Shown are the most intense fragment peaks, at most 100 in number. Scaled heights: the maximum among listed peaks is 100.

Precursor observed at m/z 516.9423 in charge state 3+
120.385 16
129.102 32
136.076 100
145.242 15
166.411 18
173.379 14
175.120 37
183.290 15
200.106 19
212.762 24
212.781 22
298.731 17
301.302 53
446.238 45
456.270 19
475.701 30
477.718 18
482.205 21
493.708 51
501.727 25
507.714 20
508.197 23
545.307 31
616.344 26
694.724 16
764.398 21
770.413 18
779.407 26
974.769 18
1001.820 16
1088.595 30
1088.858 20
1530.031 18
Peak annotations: 136.076 (Imm-Y) | 446.238 (y4) | 175.120 (y1) | 545.307 (y5) | 779.407 (y7) | 616.344 (y6) | 200.106 (b2) | 770.413 (b8)
First choice: AQASGIELYAVGVDR [probable]
Modified residues: none | Calculated monoisotopic mass: 1547.7944 Da | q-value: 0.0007 | Neutral mass: 1547.805 Da

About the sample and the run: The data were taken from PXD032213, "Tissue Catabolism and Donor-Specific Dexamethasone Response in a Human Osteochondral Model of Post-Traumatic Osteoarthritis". organism=Homo sapiens. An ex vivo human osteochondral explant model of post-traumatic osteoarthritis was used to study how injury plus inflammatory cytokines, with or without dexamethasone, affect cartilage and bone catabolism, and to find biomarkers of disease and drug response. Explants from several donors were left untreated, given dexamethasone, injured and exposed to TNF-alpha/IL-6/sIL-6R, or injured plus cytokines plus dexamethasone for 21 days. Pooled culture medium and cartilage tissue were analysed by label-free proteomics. Experimental condition: material: articular cartilage; clinical group: normal (Collins grade 0-1); treatment: no treatment; time: 21 days culture; medium: low-glucose phenol red-free DMEM. Protease used: trypsin. Run on Q Exactive HF-X, fragmented with HCD.